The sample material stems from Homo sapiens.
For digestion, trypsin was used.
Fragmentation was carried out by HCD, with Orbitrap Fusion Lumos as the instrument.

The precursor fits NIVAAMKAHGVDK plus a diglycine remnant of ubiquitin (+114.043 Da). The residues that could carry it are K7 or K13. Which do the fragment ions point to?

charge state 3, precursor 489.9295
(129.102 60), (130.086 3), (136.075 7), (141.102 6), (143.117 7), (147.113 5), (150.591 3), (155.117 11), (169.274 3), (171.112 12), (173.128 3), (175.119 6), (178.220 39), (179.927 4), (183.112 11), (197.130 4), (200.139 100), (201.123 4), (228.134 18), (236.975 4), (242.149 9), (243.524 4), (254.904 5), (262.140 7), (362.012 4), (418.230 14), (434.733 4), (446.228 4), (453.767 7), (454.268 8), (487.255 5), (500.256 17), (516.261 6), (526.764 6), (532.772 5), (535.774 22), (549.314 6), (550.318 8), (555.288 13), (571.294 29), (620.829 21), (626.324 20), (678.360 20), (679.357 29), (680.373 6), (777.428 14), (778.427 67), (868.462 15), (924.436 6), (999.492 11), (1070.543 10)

The location is K7: NIVAAMK(+114.04)AHGVDK. Placement on K7 fits y4 at 418.230, y5 at 555.288 and y6 at 626.324; placement on K13 does not.

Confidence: 99%
Interpreted peaks: y1-H2O at 129.102 | y1-NH3 at 130.086 | int(VA-CO) at 143.117 | y1 at 147.113 | int(VA) at 171.112 | a2 at 200.139 | b2 at 228.134 | int(VAA) at 242.149 | y2 at 262.140 | y4 at 418.230 | y7++ at 434.733 | y8++ at 500.256 | int(AAMK(+114.04)) at 516.261 | y9-H2O++ at 526.764 | y9++ at 535.774 | y5 at 555.288 | y10++ at 571.294 | y11++ at 620.829 | y6 at 626.324 | y7 at 868.462 | y8 at 999.492 | y9 at 1070.543